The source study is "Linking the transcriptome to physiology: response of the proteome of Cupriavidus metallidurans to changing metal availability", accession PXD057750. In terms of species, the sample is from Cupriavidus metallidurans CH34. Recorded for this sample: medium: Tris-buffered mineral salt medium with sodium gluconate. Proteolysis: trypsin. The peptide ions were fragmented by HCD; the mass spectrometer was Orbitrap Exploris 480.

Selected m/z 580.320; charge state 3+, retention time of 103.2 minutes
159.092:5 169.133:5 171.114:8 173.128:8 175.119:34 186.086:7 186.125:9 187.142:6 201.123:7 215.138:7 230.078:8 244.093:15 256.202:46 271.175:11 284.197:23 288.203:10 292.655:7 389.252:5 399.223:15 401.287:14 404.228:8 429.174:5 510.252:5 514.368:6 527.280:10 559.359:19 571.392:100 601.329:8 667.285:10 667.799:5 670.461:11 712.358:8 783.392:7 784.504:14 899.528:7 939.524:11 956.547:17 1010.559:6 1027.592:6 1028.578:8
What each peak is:
* 175.119 = y1 +R
* 288.203 = y2 +L
* 401.287 = y3 +L
* 514.368 = y4 +L
* 571.392 = y5 +G
* 670.461 = y6 +V
* 784.504 = y7 +N
* 899.528 = y8 +D
* 956.547 = y9 +G
* 1027.592 = y10 +A
* 171.114 = b1 +[Carbamidomethyl]-L
* 284.197 = b2 +L
* 399.223 = b3 +D
* 527.280 = b4 +Q
* 712.358 = b6 +GQ
* 783.392 = b7 +A
* 271.175 = y2-NH3
* 939.524 = y9-NH3
* 1010.559 = y10-NH3
* 510.252 = b4-NH3
* 256.202 = a2
* 186.086 = int. QG
* 230.078 = int. DN
* 244.093 = int. DQ
* 429.174 = int. DQGQ
Top candidate: [Carbamidomethyl]-LLDQGQAGDNVGLLLR
Assignment confidence: fair